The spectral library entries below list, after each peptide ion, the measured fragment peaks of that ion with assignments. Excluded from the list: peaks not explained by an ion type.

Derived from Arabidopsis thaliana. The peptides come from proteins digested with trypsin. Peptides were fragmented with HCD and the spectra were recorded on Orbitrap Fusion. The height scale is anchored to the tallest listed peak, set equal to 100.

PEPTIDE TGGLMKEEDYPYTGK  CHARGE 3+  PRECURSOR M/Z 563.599
[129.10] 60.1 y1-18
[130.09] 11.8 y1-17
[131.08] 35.5 a2
[136.08] 86.7 imm. Y
[147.11] 19.2 y1
[159.08] 53.0 b2
[204.13] 31.0 y2
[216.10] 28.7 b3
[228.14] 16.9 internal-GGL
[233.13] 17.2 internal-YP-28
[260.14] 14.3 internal-MK
[261.12] 13.4 internal-YP
[283.15] 31.5 y5^2+
[301.19] 11.2 a4
[305.18] 58.8 y3
[329.18] 10.8 b4
[362.17] 12.2 internal-PYT
[468.25] 27.3 y4
[547.29] 16.4 y5-18
[565.30] 100.0 y5
[615.29] 16.8 y10^2+
[615.79] 23.9 y10^2+ 13C
[680.80] 18.6 y11^2+
[681.31] 23.7 y11^2+ 13C
[728.36] 29.4 y6
[765.87] 12.5 y13^2+
[794.38] 17.9 y14^2+
[961.43] 33.3 b9
[972.43] 13.6 y8
[1101.48] 19.8 y9
[1102.49] 25.5 y9 13C
Certainty: 0.99

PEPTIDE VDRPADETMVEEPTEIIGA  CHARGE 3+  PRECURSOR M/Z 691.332
[147.08] 64.4 y2
[171.11] 31.5 internal-IG
[181.10] 32.3 internal-PT-18
[199.11] 11.0 internal-PT
[229.12] 13.2 internal-VE
[259.09] 18.1 internal-EE
[260.16] 21.4 y3
[310.14] 51.7 internal-EPT-18
[328.15] 64.4 internal-EPT
[441.23] 28.9 internal-PTEI
[442.71] 18.8 b8^2+
[508.23] 20.6 b9^2+
[557.77] 11.9 b10^2+
[654.32] 32.1 b6
[783.37] 29.1 b7
[866.40] 33.4 b8-18
[884.41] 40.3 b8
[987.45] 19.9 a9
[1015.45] 70.6 b9
[1114.53] 35.6 b10
[1243.57] 45.5 b11
[1372.60] 65.7 b12
[1373.60] 100.0 b12 13C
Certainty: 0.99

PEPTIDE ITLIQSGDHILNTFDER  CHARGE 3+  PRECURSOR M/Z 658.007
[110.07] 7.2 imm. H
[175.12] 16.6 y1
[187.14] 59.4 a2
[197.13] 37.2 b2-18
[199.18] 22.6 internal-LI-28
[215.14] 60.4 b2
[227.17] 9.7 internal-LI
[242.15] 5.7 internal-IQ
[304.16] 100.0 y2
[310.21] 59.9 b3-18
[328.22] 8.9 b3
[355.23] 8.1 internal-LIQ
[397.15] 7.7 internal-SGDH
[419.19] 6.1 y3
[566.26] 6.2 y4
[572.79] 12.2 y9^2+
[630.31] 6.2 y10^2+
[667.30] 20.2 y5
[702.33] 38.3 y12^2+
[757.36] 45.6 y13-18^2+
[757.85] 99.5 y13-17^2+
[766.36] 35.9 y13^2+
[781.35] 37.7 y6
[813.90] 7.5 y14-18^2+
[814.40] 9.6 y14-17^2+
[822.90] 70.6 y14^2+
[870.93] 9.4 y15-17^2+
[879.45] 66.6 y15^2+
[894.43] 95.1 y7
[920.96] 6.0 y16-18^2+
[921.46] 11.6 y16-17^2+
[929.97] 47.9 y16^2+
[965.49] 5.8 b9
[1007.52] 29.0 y8
[1144.58] 26.2 y9
[1259.59] 8.4 y10
[1316.63] 13.4 y11
[1403.65] 25.0 y12
Certainty: 0.99

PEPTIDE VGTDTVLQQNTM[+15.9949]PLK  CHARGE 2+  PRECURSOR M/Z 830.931
[129.10] 15.5 a2
[130.09] 12.7 y1-17
[147.11] 31.2 y1
[157.10] 25.3 b2
[258.15] 17.7 b3
[300.12] 12.8 internal-TDT-18
[318.13] 12.9 internal-TDT
[355.16] 15.7 b4-18
[357.25] 100.0 y3
[373.17] 46.0 b4
[375.15] 18.0 internal-GTDT
[456.21] 61.0 b5-18
[474.22] 37.1 b5
[504.29] 33.2 y4
[545.30] 13.0 a6
[555.28] 32.9 b6-18
[573.29] 15.0 b6
[605.34] 16.1 y5
[655.38] 19.6 y6-64
[719.38] 30.1 y6
[783.43] 23.6 y7-64
[847.44] 27.9 y7
[911.50] 34.0 y8-64
[912.50] 38.7 y8-64 13C
[975.50] 39.1 y8
[1024.58] 54.3 y9-64
[1088.58] 67.6 y9
[1123.65] 22.9 y10-64
Certainty: 0.99